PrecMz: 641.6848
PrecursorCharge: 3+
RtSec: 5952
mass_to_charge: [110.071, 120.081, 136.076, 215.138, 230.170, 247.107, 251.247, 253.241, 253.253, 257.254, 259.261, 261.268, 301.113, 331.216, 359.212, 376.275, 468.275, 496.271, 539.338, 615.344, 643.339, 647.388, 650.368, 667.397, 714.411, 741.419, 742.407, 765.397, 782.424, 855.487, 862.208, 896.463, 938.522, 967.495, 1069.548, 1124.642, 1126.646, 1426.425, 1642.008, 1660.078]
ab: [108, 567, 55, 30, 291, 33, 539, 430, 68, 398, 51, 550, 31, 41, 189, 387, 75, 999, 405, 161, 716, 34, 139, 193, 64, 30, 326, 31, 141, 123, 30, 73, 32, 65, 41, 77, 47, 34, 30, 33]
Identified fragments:
496.271 b2
643.339 b3
120.081 F immonium
539.338 y2
376.275 y1
742.407 b4
230.170 whole tag
667.397 y3
359.212 b1
615.344 a3
782.424 y4
650.368 y3-NH3
855.487 b5
110.071 H immonium
468.275 a2
896.463 y5
967.495 y6
714.411 a4
136.076 Y immonium
331.216 a1
938.522 b6-H2O
301.113 int(AND)
765.397 y4-NH3
215.138 int(LT)
Match: (tmt)-EHFVLTANDQYK(tmt) - 0.99
Modified residues: a TMT 6/10/11-plex tag on the N-terminus and a TMT 6/10/11-plex tag on K12
Calculated monoisotopic mass: 1922.0304 Da
Intensity explained: 68%
Cleavages seen: 11 of 11
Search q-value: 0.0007
Species: Mytilus galloprovincialis
Neutral mass: 1922.033 Da
Order not fixed by the main ion series: none

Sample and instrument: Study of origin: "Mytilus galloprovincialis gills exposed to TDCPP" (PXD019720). Species sampled: Mytilus galloprovincialis. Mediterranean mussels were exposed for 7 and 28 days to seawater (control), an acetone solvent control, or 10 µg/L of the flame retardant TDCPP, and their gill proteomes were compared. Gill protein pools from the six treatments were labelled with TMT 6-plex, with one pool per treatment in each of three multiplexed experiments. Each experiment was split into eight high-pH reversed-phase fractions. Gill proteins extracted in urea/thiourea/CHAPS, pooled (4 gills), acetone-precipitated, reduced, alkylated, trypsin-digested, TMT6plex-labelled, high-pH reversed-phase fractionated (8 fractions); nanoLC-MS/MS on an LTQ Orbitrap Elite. Conditions of this sample: run type: fraction series; material: gills; mixed conditions: control, solvent control (acetone) and TDCPP 10 µg/L at 7 and 28 days; extract: high pH reversed-phase peptide fraction; fraction: fraction 4. The protease here was trypsin. The mass spectrometer was LTQ Orbitrap Elite.